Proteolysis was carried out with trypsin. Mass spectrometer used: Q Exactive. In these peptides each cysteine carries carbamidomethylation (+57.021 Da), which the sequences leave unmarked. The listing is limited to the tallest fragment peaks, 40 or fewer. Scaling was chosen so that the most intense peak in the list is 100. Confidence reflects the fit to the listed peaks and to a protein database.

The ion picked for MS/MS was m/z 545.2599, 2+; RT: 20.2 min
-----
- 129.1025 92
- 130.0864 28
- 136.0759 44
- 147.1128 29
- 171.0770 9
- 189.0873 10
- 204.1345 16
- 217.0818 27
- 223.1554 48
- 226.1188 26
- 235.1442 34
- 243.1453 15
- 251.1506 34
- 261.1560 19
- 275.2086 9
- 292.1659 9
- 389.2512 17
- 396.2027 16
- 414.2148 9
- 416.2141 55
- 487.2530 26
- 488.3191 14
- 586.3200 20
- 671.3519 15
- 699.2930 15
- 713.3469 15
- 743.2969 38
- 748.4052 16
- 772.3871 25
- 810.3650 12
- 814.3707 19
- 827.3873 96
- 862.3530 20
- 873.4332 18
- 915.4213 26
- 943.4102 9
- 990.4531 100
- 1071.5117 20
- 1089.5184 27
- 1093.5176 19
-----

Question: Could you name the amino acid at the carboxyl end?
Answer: That is lysine (K).

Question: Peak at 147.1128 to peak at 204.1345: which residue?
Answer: Between the peaks lies a gap of 57.0217, matching glycine (G), for which the residue mass is 57.0215.

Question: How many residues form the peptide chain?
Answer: The peptide is 11 residues long.

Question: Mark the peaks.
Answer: y1 = 147.11; y2 = 204.13; y4 = 416.21; y5 = 487.25; y6 = 586.32; y8 = 772.39; y9 = 873.43; b2 = 217.08; b10 = 943.41; y1-H2O = 129.10; y1-NH3 = 130.09; a2 = 189.09

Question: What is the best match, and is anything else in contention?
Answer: TDTGEVAPDGK
ID confidence: 99%
Likely co-fragmented peptide: HIYKETDEMVNKK (3+, m/z 545.61): b2 = 251.15; y2 = 275.21; y3 = 389.25; b3 = 414.21; y4 = 488.32; b5 = 671.35; y6 = 748.41; y9 = 1093.52